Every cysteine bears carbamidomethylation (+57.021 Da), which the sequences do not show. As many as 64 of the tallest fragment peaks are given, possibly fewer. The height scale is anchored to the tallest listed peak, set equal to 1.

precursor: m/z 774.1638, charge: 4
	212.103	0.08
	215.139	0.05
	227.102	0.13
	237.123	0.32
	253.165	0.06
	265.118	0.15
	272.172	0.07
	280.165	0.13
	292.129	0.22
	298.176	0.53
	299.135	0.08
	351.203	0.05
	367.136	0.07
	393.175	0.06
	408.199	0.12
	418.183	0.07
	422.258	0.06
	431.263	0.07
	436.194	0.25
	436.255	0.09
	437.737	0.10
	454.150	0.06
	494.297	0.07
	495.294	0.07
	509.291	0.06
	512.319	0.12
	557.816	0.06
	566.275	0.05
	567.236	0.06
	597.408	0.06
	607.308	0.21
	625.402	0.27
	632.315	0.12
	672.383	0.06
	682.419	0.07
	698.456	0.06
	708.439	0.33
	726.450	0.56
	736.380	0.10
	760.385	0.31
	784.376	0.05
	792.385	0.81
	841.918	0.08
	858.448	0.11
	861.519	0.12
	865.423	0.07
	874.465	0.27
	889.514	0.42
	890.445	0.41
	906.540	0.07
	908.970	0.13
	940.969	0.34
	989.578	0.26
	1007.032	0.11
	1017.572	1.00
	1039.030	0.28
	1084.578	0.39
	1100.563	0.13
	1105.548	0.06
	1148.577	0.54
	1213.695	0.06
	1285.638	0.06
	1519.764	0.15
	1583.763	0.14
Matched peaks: [(272.172, "y2 +PR"), (566.275, "y4 +FM(+15.99)"), (736.380, "y6 +GI"), (865.423, "y7 +E"), (1148.577, "y10 +PSV"), (1285.638, "y11 +H"), (1583.763, "y14 +PNS"), (792.385, "y14^2+"), (841.918, "y15^2+ +V"), (890.445, "y16^2+ +P"), (940.969, "y17^2+ +T"), (1039.030, "y19^2+ +PV"), (512.319, "b4"), (625.402, "b5 +L"), (726.450, "b6 +T"), (889.514, "b7 +Y"), (1017.572, "b8 +Q"), (509.291, "b8^2+"), (557.816, "b9^2+ +P"), (1213.695, "b10 +V"), (672.383, "y6-64"), (1084.578, "y10-64"), (1519.764, "y14-64"), (760.385, "y14-64^2+"), (858.448, "y16-64^2+"), (908.970, "y17-64^2+"), (1007.032, "y19-64^2+"), (253.165, "b2-17"), (495.294, "b4-17"), (708.439, "b6-18"), (436.255, "b7-18^2+"), (597.408, "a5"), (698.456, "a6"), (861.519, "a7"), (989.578, "a8"), (212.103, "internal PN"), (215.139, "internal LT"), (237.123, "internal TY-28"), (265.118, "internal TY"), (280.165, "internal PVT-18"), (292.129, "internal YQ"), (298.176, "internal PVT"), (299.135, "internal PNS"), (393.175, "internal TYQ"), (436.194, "internal PNSH"), (494.297, "internal PVTPV"), (632.315, "internal PVPNSH")]
Putative peptide: IREILTYQPVTPVPNSHPSVEGIFM(+15.99)PR
How sure: 0.99
PTMs: oxidation on M25 | Calculated mass: 3092.6117 Da | Error: +4.6 ppm | Neutral mass: 3092.626 Da

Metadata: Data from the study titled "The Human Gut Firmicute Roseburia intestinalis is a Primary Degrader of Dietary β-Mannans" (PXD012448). The material is from Roseburia intestinalis L1-82. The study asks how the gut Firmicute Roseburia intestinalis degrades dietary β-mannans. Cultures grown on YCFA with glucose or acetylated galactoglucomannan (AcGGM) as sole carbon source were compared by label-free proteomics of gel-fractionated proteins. Sample details: strain: L1-82; genome: PRJNA30005; medium: YCFA with 0.5% glucose; time: mid-exponential phase. Proteins were digested with trypsin. Fragment spectra were generated by HCD and measured on Q Exactive.